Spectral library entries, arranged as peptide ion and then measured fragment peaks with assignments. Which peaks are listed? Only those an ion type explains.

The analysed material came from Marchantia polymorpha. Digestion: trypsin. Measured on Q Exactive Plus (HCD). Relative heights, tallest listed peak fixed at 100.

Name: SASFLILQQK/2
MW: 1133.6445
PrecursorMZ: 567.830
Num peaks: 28
120.081 100 imm F
129.102 26 y1-18
130.086 12 y1-17
131.081 96 a2
147.113 24 y1
159.076 84 b2
199.180 18 int. LI-28
207.112 53 int. SF-28
227.174 15 int. LI
228.097 31 b3-18
233.164 21 int. FL-28
235.107 36 int. SF
246.108 34 b3
258.144 22 y2-17
261.159 15 int. FL
275.171 27 y2
348.192 37 int. SFL
375.166 32 b4-18
385.218 27 y3-18
386.202 34 y3-17
403.229 29 y3
488.250 13 b5-18
506.261 12 b5
516.313 86 y4
629.397 93 y5
742.481 85 y6
889.548 29 y7
976.580 48 y8
Confidence in the match: very high

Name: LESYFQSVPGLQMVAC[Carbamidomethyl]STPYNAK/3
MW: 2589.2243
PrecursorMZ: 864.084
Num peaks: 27
101.071 17 imm Q
104.053 23 imm M
120.080 23 imm F
136.075 14 imm Y
147.112 19 y1
155.081 18 int. PG
215.137 13 a2
218.149 13 y2
243.132 19 b2
268.164 20 int. PGL
330.165 12 b3
332.191 17 y3
396.222 84 int. PGLQ
527.265 28 int. PGLQM
575.280 13 y5-17
592.305 100 y5
626.333 23 int. PGLQMV
676.307 12 y12-18(2+)
693.352 28 y6
780.384 40 y7
818.889 60 y15(2+)
936.441 23 b8-18
940.414 57 y8
954.450 26 b8
1011.450 100 y9
1110.519 33 y10
1241.560 20 y11
Confidence in the match: very high

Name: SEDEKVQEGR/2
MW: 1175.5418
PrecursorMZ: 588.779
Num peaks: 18
112.087 19 imm R-17
175.119 100 y1
189.087 63 a2
217.081 59 b2
232.141 50 y2
245.076 22 int. ED
332.108 48 b3
361.183 32 y3
414.221 41 y7-18(2+)
423.225 29 y7(2+)
464.210 31 b8-18(2+)
480.738 68 y8(2+)
489.240 81 y4
580.269 20 precursor-17(2+)
688.315 21 b6
716.405 55 y6
845.437 30 y7
960.471 63 y8
Confidence in the match: very high

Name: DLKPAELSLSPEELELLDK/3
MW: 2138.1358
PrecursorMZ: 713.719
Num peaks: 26
129.102 47 y1-18
147.112 19 y1
199.107 13 int. PE-28
201.123 58 a2
227.102 14 int. PE
229.118 45 b2
262.140 18 y2
298.139 15 int. PAE
411.223 15 int. PAEL
418.729 26 b8-18(2+)
488.308 16 y4
543.289 100 y9(2+)
586.807 17 y10(2+)
598.269 13 int. PEELE
617.353 14 y5
654.346 17 b6
711.352 12 int. PEELEL
730.433 16 y6
767.430 17 b7
836.452 40 b8-18
854.462 34 b8
859.471 24 y7
967.555 15 b9
988.523 19 y8
1085.569 95 y9
1172.607 31 y10
Confidence in the match: very high

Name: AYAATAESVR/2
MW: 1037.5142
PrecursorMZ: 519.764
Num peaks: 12
136.075 65 imm Y
175.119 19 y1
207.112 100 a2
235.107 65 b2
306.144 29 b3
361.217 9 y3
490.263 13 y4
561.299 23 y5
662.345 38 y6
733.381 49 y7
786.410 10 y8-18
804.419 86 y8
Confidence in the match: very high

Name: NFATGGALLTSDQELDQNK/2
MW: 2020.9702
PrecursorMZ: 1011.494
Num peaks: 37
120.081 11 imm F
129.102 8 y1-18
234.123 47 a2
261.155 15 y2
262.118 72 b2
287.134 8 int. ATGG
315.145 7 b3-18
316.128 9 b3-17
333.155 56 b3
371.204 7 y3-18
372.185 9 y3-17
389.217 15 y3
434.202 15 b4
504.240 31 y4
531.219 9 b6-17
601.272 14 b7-18
602.256 23 b7-17
617.323 22 y5
619.282 17 b7
714.357 12 b8-18
715.342 16 b8-17
732.364 15 b8
746.366 12 y6
845.447 9 b9
857.399 9 y7-17
874.424 15 y7
989.451 18 y8
1002.489 10 precursor-18(2+)
1076.484 48 y9
1177.530 100 y10
1290.615 71 y11
1403.699 47 y12
1474.732 14 y13
1531.755 19 y14
1588.780 42 y15
1689.828 31 y16
1760.863 11 y17
Confidence in the match: very high